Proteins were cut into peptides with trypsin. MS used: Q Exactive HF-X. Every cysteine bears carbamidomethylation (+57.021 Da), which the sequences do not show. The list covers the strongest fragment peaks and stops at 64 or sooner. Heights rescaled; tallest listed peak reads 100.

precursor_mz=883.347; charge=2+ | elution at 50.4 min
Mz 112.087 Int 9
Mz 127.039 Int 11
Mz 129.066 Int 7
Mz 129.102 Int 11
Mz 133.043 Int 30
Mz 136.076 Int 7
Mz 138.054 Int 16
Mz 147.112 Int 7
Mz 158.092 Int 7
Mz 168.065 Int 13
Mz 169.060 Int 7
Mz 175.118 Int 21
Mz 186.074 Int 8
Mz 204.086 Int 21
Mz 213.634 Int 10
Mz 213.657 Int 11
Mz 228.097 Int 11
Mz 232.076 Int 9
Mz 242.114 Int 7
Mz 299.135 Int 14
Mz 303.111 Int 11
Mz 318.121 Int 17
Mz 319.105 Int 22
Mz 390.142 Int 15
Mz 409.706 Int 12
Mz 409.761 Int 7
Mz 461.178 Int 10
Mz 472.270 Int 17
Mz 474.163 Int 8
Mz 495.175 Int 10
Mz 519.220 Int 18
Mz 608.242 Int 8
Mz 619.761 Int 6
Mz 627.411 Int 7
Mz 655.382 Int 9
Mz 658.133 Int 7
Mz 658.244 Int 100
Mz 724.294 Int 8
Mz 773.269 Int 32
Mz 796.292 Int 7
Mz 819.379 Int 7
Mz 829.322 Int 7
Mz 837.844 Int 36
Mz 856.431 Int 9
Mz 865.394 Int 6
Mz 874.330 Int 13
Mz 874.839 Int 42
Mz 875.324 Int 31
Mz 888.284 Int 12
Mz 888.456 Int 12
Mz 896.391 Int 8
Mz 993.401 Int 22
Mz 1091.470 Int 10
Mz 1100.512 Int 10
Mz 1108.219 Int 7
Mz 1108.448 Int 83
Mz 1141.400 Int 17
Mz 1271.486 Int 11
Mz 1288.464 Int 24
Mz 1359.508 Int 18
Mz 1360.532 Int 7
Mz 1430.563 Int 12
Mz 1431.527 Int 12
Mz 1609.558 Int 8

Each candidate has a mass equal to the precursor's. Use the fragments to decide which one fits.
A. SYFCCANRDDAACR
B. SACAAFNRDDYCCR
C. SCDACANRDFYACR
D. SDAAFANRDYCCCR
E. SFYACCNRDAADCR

Answer B: SACAAFNRDDYCCR. Matches among the b and y ions: 3 for A, 15 for B, 3 for C, 5 for D and 3 for E.

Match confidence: 0.99
Interpreted peaks:
112.087  Imm-R-NH3
133.043  Imm-C(cam)
136.076  Imm-Y
158.092  y(1)-NH3
175.118  y(1)
232.076  internal AC
303.111  internal ACA
318.121  y(2)-NH3
319.105  b(3)
390.142  b(4)
461.178  b(5)
495.175  y(3)
608.242  b(6)
658.244  y(4)
724.294  y(11)++
773.269  y(5)
796.292  b(13)++
874.330  p-H2O++
874.839  p-NH3++
888.284  y(6)
993.401  b(9)
1108.448  b(10)
1141.400  y(8)-NH3
1271.486  b(11)
1288.464  y(9)-NH3
1359.508  y(10)-NH3
1430.563  y(11)-NH3
1431.527  b(12)